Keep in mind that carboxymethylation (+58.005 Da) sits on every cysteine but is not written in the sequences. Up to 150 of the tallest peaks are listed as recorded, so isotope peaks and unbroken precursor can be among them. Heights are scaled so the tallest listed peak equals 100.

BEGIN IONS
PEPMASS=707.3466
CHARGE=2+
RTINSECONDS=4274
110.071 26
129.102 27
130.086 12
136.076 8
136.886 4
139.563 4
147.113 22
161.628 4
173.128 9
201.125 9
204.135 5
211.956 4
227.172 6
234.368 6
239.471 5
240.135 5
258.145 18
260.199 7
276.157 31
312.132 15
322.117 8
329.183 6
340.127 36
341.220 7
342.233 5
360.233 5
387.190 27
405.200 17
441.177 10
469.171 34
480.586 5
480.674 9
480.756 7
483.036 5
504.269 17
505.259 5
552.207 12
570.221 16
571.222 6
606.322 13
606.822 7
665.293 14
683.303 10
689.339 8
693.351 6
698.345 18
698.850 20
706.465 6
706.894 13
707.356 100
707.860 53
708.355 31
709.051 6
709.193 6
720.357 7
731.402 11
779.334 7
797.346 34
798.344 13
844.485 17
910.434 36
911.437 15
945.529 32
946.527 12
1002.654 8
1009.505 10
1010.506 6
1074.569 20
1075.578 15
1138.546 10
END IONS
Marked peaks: 110.07 -> Imm-H, 129.10 -> y1-H2O, 130.09 -> y1-NH3, 147.11 -> y1, 258.15 -> y2-H2O, 276.16 -> y2, 312.13 -> a3, 322.12 -> b3-H2O, 329.18 -> internal TLN, 340.13 -> b3, 341.22 -> internal LNI, 387.19 -> y3-H2O, 405.20 -> y3, 441.18 -> a4, 469.17 -> b4, 504.27 -> y4, 505.26 -> b9++, 552.21 -> b5-H2O, 570.22 -> b5, 571.22 -> b5 M+1, 606.32 -> y10++, 606.82 -> y10++ M+1, 665.29 -> b6-H2O, 683.30 -> b6, 698.35 -> precursor-H2O++, 698.85 -> precursor-H2O++ M+1, 707.36 -> precursor++, 707.86 -> precursor++ M+1, 731.40 -> y6, 779.33 -> b7-H2O, 797.35 -> b7, 798.34 -> b7 M+1, 844.49 -> y7, 910.43 -> b8, 911.44 -> b8 M+1, 945.53 -> y8, 946.53 -> y8 M+1, 1009.51 -> b9, 1010.51 -> b9 M+1, 1074.57 -> y9, 1075.58 -> y9 M+1, 1138.55 -> b10
Likeliest peptide: (fo)-SSHETLNIVEEK
Conf.: high
Lower-ranked matches: none
Modified residues: formylation on the N-terminus | Elemental formula: C59H96N16O24 | Calculated mass: 1412.6783 Da | Precursor error: +0.2 ppm | Matched intensity: 80% | Backbone bonds with an ion: 10 of 11 | Protein match: Band 4.1-like protein 2 (EPB41L2, O43491) | Organism: Homo sapiens | Residues whose order the peaks leave open: S1-S2

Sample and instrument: Source species: Homo sapiens. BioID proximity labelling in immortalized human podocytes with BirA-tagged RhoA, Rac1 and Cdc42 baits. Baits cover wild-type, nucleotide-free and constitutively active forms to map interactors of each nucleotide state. Experimental condition: material: immortalized podocytes, streptavidin pulldown; treatment: BioID bait Cdc42; genotype: wild type. Proteolysis: trypsin. Which instrument? Orbitrap Fusion.